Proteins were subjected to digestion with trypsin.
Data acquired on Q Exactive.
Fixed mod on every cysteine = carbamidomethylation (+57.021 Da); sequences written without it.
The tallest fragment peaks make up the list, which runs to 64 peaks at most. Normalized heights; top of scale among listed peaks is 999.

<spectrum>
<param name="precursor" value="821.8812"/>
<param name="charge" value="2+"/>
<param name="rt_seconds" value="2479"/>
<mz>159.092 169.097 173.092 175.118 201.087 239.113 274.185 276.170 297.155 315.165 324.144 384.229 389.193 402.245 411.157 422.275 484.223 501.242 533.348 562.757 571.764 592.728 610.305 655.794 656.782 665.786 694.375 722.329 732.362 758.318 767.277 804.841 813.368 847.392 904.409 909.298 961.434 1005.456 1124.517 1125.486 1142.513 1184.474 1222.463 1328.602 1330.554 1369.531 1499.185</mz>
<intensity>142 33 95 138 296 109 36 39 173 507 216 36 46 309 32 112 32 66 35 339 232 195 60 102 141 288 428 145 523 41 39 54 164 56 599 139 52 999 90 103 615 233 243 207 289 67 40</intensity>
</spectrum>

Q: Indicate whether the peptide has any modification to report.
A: No, there is none to report.

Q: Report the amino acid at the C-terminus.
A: Arginine (R)

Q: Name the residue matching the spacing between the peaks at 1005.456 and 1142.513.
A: Between the peaks lies a gap of 137.057, matching histidine (H), for which the residue mass is 137.059.

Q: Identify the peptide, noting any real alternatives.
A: NSLWHTGDTNDQVR
Chance of being right: 0.99

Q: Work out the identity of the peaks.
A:
175.118,y1
274.185,y2
402.245,y3
732.362,y6
847.392,y7
904.409,y8
1005.456,y9
1142.513,y10
571.764,y10(2+)
1328.602,y11
315.165,b3
501.242,b4
1124.517,y10-H2O
1125.486,y10-NH3
562.757,y10-H2O(2+)
655.794,y11-H2O(2+)
297.155,b3-H2O
484.223,b4-NH3
722.329,b6-NH3
813.368,parent-NH3(2+)
239.113,internal-HT
324.144,internal-WH
159.092,imm W

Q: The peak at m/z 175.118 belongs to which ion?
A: m/z 175.118: y1, the last residue (R), charge 1+.

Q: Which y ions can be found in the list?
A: y1, y2, y3, y6, y7, y8, y9, y10 and y11.

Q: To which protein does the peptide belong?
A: Thrombospondin-4a (thbs4a, A0A1S3PF42), residues 840 to 853; the same sequence is also encoded elsewhere (other genes: 2).